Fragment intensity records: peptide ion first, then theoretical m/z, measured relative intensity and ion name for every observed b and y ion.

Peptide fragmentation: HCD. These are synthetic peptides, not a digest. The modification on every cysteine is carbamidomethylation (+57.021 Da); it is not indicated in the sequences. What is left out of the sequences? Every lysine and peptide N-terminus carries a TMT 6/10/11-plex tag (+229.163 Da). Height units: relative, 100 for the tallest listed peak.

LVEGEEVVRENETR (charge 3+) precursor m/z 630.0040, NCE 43
175.119 56 y1+
276.167 100 y2+
343.254 43 b1+
402.702 1 y6++
405.209 3 y3+
442.323 28 b2+
452.236 2 y7++
501.770 9 y8++
519.252 11 y4+
566.291 6 y9++
571.365 16 b3+
620.859 3 b9++
628.387 16 b4+
648.295 11 y5+
659.323 8 y11++
685.380 1 b10++
723.845 2 y12++
742.401 4 b11++
757.429 21 b5+
773.379 5 y13++
806.923 3 b12++
857.446 3 b13++
886.472 24 b6+
985.540 7 b7+

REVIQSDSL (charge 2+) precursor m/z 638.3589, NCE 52
132.102 100 y1+
219.134 52 y2+
364.237 24 b4++
386.271 79 b1+
428.266 24 b5++
471.782 3 b6++
515.314 69 b2+
529.296 3 b7++
614.382 48 b3+
727.466 21 b4+
855.525 3 b5+

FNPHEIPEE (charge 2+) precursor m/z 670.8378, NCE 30
148.060 15 y1+
277.103 7 y2+
363.200 17 b4++
374.156 100 y3+
427.722 96 b5++
484.264 33 b6++
487.240 8 y4+
491.282 21 b2+
532.790 8 b7++
597.311 10 b8++
725.393 15 b4+
854.436 52 b5+
967.520 47 b6+

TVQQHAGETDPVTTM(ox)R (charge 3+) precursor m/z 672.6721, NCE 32
175.119 5 y1+
322.154 1 y2+
331.218 3 b1+
360.689 5 y6++
412.235 99 b5++
423.202 2 y3+
430.286 9 b2+
447.753 70 b6++
476.264 26 b7++
524.250 6 y4+
540.785 47 b8++
558.345 23 b3+
591.309 12 b9++
597.277 1 y11++
623.318 2 y5+
648.823 100 b10++
665.806 11 y12++
686.403 79 b4+
697.349 4 b11++
720.371 61 y6+
746.883 7 b12++
797.407 2 b13++
823.462 10 b5+
835.398 8 y7+
894.500 2 b6+
936.445 13 y8+
1065.488 4 y9+
1122.510 30 y10+
1193.547 17 y11+
1296.638 3 b10+
1330.606 1 y12+

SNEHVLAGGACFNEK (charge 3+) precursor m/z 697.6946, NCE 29
349.177 40 b4++
376.276 13 y1+
398.711 29 b5++
455.253 19 b6++
463.734 2 y5++
490.772 20 b7++
505.318 7 y2+
519.282 10 b8++
547.793 13 b9++
560.288 7 b3+
583.312 11 b10++
619.361 14 y3+
648.334 2 y10++
663.327 11 b11++
697.869 100 y11++
736.861 2 b12++
766.430 11 y4+
796.415 7 b5+
926.460 12 y5+
997.497 4 y6+
1054.519 7 y7+
1111.540 20 y8+
1182.578 13 y9+
1295.661 9 y10+

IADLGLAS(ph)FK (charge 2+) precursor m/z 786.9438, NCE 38
343.254 47 b1+
376.276 32 y1+
414.291 20 b2+
523.344 25 y2+
529.318 100 b3+
642.402 20 b4+
699.424 28 b5+
812.508 21 b6+
883.545 13 b7+
1044.569 3 y7+

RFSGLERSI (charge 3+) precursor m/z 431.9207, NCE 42
132.102 27 y1+
193.639 56 b1++
219.134 25 y2+
252.642 4 y4++
267.173 16 b2++
309.184 3 y5++
310.690 6 b3++
339.200 48 b4++
375.235 34 y3+
386.271 11 b1+
395.742 44 b5++
460.264 79 b6++
504.278 100 y4+
617.362 25 y5+
674.383 41 y6+
677.393 14 b4+
761.415 28 y7+
790.477 8 b5+
908.484 17 y8+
919.520 11 b6+

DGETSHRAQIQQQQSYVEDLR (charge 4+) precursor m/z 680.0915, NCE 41
175.119 23 y1+
288.203 100 y2+
338.172 3 b7+++
345.197 10 b1+
402.219 3 b2+
403.230 8 y3+
404.537 16 b9+++
442.232 6 b10+++
484.918 12 b11+++
506.754 14 b7++
527.604 3 b12+++
531.261 10 b3+
532.273 19 y4+
542.273 11 b8++
606.302 75 b9++
631.341 28 y5+
633.310 2 y10++
662.844 34 b10++
719.341 6 b5+
726.873 46 b11++
790.903 23 b12++
794.404 22 y6+
854.932 10 b13++
881.436 29 y7+
1009.495 10 y8+
1137.553 3 y9+

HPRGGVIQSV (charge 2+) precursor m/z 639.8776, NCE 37
118.086 15 y1+
205.118 24 y2+
333.177 7 y3+
367.229 69 b1+
367.717 8 b5++
417.251 21 b6++
473.793 42 b7++
537.822 100 b8++
581.338 34 b9++
620.383 7 b3+
815.473 5 y8+
833.494 19 b6+
912.526 97 y9+
946.578 20 b7+
1074.637 12 b8+

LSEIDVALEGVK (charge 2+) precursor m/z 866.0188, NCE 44
343.254 38 b1+
376.276 48 y1+
430.286 24 b2+
475.344 11 y2+
532.366 42 y3+
559.329 53 b3+
661.408 17 y4+
672.413 15 b4+
774.492 13 y5+
787.440 100 b5+
845.529 15 y6+
886.508 26 b6+
944.598 10 y7+
957.545 30 b7+
1059.625 5 y8+
1070.630 9 b8+
1172.709 3 y9+
1199.672 6 b9+
1256.694 4 b10+
1355.762 1 b11+
1388.783 2 y11+

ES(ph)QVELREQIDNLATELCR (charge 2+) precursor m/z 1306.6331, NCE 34
175.119 22 y1+
335.150 5 y2+
359.213 12 b1+
448.234 26 y3+
577.276 7 y4+
678.324 5 y5+
749.361 5 y6+
753.338 5 b4+
862.445 3 y7+
865.946 16 y14++
882.381 5 b5+
930.468 4 y15++
976.488 100 y8+
980.002 6 y16++
1044.031 20 y17++

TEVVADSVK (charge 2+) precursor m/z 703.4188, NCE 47
331.218 32 b1+
376.276 46 y1+
460.260 100 b2+
475.344 7 y2+
559.329 49 b3+
562.376 24 y3+
658.397 19 b4+
677.403 5 y4+
729.434 6 b5+
748.440 8 y5+
844.461 18 b6+
847.509 3 y6+
931.493 5 b7+